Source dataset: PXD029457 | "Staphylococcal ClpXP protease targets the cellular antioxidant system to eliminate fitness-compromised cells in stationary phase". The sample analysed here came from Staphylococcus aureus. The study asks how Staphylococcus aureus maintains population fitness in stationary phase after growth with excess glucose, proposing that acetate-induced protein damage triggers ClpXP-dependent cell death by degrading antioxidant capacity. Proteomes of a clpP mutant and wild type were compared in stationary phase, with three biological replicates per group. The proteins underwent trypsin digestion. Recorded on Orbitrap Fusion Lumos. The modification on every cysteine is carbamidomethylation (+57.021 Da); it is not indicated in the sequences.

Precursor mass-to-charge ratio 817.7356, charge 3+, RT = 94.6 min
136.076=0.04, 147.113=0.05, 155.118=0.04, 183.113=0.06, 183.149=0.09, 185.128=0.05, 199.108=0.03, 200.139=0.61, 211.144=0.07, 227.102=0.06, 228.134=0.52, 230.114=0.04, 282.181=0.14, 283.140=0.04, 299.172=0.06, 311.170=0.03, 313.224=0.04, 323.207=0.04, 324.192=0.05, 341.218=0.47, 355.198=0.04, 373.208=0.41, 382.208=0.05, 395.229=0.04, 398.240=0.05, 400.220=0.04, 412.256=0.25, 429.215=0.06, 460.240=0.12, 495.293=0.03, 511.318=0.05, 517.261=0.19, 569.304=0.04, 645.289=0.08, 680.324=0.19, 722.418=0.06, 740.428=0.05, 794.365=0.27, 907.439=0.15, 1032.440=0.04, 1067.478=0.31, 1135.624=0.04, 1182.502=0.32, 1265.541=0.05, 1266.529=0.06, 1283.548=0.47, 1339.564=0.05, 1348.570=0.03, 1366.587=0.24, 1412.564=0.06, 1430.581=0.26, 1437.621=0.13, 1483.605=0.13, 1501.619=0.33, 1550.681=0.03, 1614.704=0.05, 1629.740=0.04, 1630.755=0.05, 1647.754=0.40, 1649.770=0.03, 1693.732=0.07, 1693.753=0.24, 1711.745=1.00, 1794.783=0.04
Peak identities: 147.11 y1 | 373.21 y3 | 460.24 y4 | 517.26 y5 | 680.32 y6 | 794.37 y7 | 907.44 y8 | 1067.48 y9 | 1182.50 y10 | 1283.55 y11 | 1430.58 y12 | 1501.62 y13 | 1614.70 y14 | 1711.75 y15 | 228.13 b2 | 341.22 b3 | 412.26 b4 | 511.32 b5 | 740.43 b8 | 355.20 y3-H2O | 1265.54 y11-H2O | 1266.53 y11-NH3 | 1366.59 y12-CH4SO | 1412.56 y12-H2O | 1437.62 y13-CH4SO | 1483.61 y13-H2O | 1647.75 y15-CH4SO | 1693.75 y15-H2O | 1794.78 y16-H2O | 323.21 b3-H2O | 324.19 b3-NH3 | 395.23 b4-NH3 | 722.42 b8-H2O | 200.14 a2 | 313.22 a3 | 183.15 internal PL-CO | 185.13 internal IA | 199.11 internal TP | 211.14 internal PL | 227.10 internal PE | 230.11 internal GAT | 282.18 internal PLA | 299.17 internal AVGA | 429.22 internal PLAM[Oxidation] | 645.29 internal PLAM[Oxidation]TD | 136.08 Imm-Y
Rank 1: NLIAVGATPLAM[Oxidation]TDCLNYGSPEK
Match confidence: confident
Alternative assignments: none in contention
Modifications: oxidation on M12
Theoretical neutral mass: 2450.1821 Da
Precursor error: +1.2 ppm
Backbone bonds with an ion: 18 of 22
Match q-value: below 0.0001
Protein match: Phosphoribosylformylglycinamidine synthase subunit PurL (purL, P65900)
Location: 482-504
Neutral mass: 2450.185 Da